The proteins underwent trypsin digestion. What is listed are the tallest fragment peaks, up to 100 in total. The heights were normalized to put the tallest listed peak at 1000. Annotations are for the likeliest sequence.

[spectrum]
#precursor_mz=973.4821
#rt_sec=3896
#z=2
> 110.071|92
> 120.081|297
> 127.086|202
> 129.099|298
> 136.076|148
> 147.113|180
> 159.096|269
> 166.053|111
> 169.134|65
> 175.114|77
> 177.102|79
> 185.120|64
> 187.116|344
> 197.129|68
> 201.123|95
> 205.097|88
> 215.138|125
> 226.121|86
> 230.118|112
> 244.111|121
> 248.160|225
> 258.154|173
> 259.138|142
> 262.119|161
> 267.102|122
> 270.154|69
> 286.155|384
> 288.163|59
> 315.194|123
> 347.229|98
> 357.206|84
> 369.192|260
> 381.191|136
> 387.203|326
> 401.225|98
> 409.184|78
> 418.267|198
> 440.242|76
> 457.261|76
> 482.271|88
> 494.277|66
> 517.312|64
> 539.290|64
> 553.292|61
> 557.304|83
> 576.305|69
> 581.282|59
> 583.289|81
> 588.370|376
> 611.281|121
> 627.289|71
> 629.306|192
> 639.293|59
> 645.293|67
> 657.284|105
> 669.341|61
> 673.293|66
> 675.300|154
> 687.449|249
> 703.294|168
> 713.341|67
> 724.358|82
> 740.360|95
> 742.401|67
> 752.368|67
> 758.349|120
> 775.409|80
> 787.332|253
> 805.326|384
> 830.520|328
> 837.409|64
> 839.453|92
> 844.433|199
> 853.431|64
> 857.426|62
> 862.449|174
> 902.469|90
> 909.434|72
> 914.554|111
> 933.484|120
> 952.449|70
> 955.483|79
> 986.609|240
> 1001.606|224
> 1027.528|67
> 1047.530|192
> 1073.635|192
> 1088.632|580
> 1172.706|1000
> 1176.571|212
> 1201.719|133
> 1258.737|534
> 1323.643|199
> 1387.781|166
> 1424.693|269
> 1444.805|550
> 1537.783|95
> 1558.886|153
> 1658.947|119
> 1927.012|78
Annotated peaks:
  120.081 F immonium
  147.113 y1
  177.102 a2
  205.097 b2
  244.111 b3-H2O
  262.119 b3
  381.191 a4
  409.184 b4
  457.261 y4-NH3
  752.368 b7-H2O
  844.433 y8-H2O
  862.449 y8
  933.484 y9
  1047.530 y10
  1176.571 y11
  1323.643 y12
  1424.693 y13
  1537.783 y14
First choice: GFGFLTFENASSVDEVVK
Match probability: 0.99
Not ruled out: none
Formula: C89H132N20O29
Precursor error: +1.4 ppm
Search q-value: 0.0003
Observed mass: 1944.950 Da